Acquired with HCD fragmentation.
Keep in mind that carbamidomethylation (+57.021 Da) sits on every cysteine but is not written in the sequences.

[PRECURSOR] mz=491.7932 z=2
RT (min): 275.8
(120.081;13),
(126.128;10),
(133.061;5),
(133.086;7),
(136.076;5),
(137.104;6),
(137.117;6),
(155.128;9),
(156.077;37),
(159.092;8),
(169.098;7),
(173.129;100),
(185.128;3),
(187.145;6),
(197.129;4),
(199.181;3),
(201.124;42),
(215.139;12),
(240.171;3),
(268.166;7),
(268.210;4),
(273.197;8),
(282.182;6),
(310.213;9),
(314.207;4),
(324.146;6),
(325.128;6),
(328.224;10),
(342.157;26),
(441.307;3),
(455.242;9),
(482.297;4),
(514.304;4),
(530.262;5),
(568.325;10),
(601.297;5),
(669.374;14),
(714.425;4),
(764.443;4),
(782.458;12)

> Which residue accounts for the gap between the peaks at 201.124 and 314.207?
Observed difference: 113.083. Matching residue: leucine or isoleucine (L/I). Residue mass: 113.084.

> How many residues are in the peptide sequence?
The peptide has 8 residues.

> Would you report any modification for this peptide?
None.

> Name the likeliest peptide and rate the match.
SLLTLLWH
Est. probability: 0.99

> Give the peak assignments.
156.08 y1
159.09 imm(W)
173.13 a2
187.15 internal-LT-CO
197.13 internal-LT-H2O
201.12 b2
215.14 internal-LT
310.21 internal-LLT-H2O
314.21 b3
324.15 y2-H2O
328.22 internal-LLT
342.16 y2
441.31 internal-LLTL
455.24 y3
514.30 internal-TLLW
568.33 y4
669.37 y5
764.44 y6-H2O
782.46 y6

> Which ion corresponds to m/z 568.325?
The ion at m/z 568.325 is y4, corresponding to the last 4 residues (LLWH), charge 1+.